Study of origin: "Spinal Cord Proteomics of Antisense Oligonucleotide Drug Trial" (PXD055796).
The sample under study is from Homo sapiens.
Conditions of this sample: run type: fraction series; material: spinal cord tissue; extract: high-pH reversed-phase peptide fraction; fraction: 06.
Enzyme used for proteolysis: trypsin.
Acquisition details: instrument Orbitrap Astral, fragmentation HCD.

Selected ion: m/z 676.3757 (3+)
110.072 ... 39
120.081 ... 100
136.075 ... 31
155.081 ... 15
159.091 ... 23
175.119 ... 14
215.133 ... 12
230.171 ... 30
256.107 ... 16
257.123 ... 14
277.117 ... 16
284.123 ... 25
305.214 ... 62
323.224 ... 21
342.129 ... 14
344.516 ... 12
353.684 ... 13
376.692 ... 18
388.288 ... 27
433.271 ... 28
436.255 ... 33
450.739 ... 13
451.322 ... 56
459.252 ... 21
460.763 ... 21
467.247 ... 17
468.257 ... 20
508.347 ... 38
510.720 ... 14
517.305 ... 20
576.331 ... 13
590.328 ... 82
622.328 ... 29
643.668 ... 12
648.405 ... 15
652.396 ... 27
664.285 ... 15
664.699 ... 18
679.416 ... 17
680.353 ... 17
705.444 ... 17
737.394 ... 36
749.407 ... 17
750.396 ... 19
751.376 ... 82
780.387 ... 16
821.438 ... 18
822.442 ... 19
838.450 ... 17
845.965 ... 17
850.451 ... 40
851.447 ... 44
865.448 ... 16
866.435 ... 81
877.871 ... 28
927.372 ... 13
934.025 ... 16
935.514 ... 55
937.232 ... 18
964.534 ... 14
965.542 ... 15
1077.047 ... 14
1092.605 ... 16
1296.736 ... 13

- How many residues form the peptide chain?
  It contains 13 residues.

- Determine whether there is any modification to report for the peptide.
  Yes, this peptide carries a TMTpro tag on the N-terminus and a TMTpro tag on K13.

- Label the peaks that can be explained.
  - imm F, 120.081
- int(PGE), 284.123
- intact tag, 305.214
- y1+, 451.322
- y6-H2O++, 459.252
- y6++, 468.257
- b3+, 590.328
- y3+, 652.396
- b4+, 737.394
- y5-NH3+, 821.438
- y5+, 838.450
- b5+, 866.435
- y6+, 935.514
- b7+, 1092.605

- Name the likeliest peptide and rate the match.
  1. (tmtpro)-GPMFELLPGESNK(tmtpro): 0.99

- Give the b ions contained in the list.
  b3, b4, b5 and b7.

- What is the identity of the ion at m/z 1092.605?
  m/z 1092.605 is labelled b7+, which refers to the first 7 residues (GPMFELL), charge 1+.